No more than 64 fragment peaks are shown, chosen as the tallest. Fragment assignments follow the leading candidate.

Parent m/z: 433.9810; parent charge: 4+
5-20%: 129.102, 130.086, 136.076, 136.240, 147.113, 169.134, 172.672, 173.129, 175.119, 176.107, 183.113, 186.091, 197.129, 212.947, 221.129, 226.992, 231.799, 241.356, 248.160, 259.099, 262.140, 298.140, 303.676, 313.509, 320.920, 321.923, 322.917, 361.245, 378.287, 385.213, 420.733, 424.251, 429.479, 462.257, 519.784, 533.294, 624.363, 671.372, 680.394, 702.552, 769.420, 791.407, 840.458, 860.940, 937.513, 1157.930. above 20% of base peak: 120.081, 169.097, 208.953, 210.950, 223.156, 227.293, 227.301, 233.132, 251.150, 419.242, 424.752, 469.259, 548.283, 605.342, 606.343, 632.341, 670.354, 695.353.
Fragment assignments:
147.11: y1
262.14: y2
462.26: y4
533.29: y5
670.35: y6
769.42: y7
385.21: y7 2+
840.46: y8
420.73: y8 2+
937.51: y9
469.26: y9 2+
519.78: y10 2+
251.15: b2
419.24: b4
548.28: b5
695.35: b6
129.10: y1-H2O
130.09: y1-NH3
223.16: a2
429.48: precursor-H2O 4+
298.14: internal PAE
120.08: imm(F)
ID: HLPAEFTPAVHASLDK (99%)
Calculated mass: 1731.8944 Da
Error: +0.3 ppm
Backbone bonds with an ion: 12 of 15
Protein's organism: Homo sapiens
Measured neutral mass: 1731.895 Da

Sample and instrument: Sample from Homo sapiens. The protease used was trypsin. Note that the data were acquired on Orbitrap Exploris 480 with HCD fragmentation.